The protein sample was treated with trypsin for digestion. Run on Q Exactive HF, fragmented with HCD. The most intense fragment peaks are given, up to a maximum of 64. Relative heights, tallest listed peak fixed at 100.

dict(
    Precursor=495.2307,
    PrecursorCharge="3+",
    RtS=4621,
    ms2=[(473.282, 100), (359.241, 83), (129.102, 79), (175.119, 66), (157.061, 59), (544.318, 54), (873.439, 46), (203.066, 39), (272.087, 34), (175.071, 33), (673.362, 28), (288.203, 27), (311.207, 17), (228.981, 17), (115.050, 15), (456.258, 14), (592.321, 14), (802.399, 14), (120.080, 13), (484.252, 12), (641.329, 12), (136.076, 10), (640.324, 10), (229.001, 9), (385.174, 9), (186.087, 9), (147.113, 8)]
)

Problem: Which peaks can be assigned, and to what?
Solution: 175.071 a(2) | 175.119 y(1) | 186.087 int(AN) | 203.066 b(2) | 272.087 b(3)-H3PO4 | 288.203 y(2) | 359.241 y(3) | 385.174 b(4)-H3PO4 | 456.258 y(4)-NH3 | 473.282 y(4) | 544.318 y(5) | 592.321 y(11)-H3PO4²⁺ | 673.362 y(6) | 802.399 y(7) | 873.439 y(8)

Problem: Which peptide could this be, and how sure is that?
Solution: {"SDS(ph)LKAEEANALR": "confident"}

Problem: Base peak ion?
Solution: That's y(4) at m/z 473.282, in other words the last 4 residues (NALR), charge 1+.

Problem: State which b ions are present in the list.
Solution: b2.